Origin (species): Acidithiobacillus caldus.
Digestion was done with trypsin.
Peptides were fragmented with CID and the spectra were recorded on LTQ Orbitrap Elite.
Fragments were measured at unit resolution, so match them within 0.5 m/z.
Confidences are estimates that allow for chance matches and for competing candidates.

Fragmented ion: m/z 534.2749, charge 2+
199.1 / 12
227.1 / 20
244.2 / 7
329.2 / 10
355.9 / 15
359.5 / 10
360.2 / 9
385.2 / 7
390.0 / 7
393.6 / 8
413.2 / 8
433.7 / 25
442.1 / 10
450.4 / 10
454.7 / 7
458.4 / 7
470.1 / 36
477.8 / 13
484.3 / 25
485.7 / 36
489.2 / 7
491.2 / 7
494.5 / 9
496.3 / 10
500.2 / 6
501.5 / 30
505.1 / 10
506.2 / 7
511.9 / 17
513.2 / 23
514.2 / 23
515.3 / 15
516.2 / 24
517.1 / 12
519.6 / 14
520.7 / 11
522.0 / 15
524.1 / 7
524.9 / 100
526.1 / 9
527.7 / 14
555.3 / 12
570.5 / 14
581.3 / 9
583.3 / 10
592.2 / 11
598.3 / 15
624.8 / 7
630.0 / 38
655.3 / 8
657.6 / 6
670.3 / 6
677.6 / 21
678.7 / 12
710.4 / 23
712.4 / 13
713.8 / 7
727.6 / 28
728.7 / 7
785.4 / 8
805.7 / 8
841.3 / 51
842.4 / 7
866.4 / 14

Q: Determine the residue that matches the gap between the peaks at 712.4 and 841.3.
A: Subtraction gives 128.9, which matches the residue mass of glutamate (E) (129.0).

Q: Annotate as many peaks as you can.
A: y4+ 413.2; y5+ 470.1; y6+ 583.3; y7+ 712.4; y8+ 841.3; y9++ 477.8; b2+ 227.1; b5+ 598.3; b6+ 655.3; a2+ 199.1; precursor-H2O++ 524.9; y8+ iso1 842.4

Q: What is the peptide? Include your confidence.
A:
#1 ILEELGEAHG [confident, 99%]

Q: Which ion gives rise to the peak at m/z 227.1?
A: The signal at m/z 227.1 corresponds to b2+, namely the first 2 residues (IL), charge 1+.

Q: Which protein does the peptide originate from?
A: Adenylate kinase (adk, A0A1E7YR64), residues 164 to 173.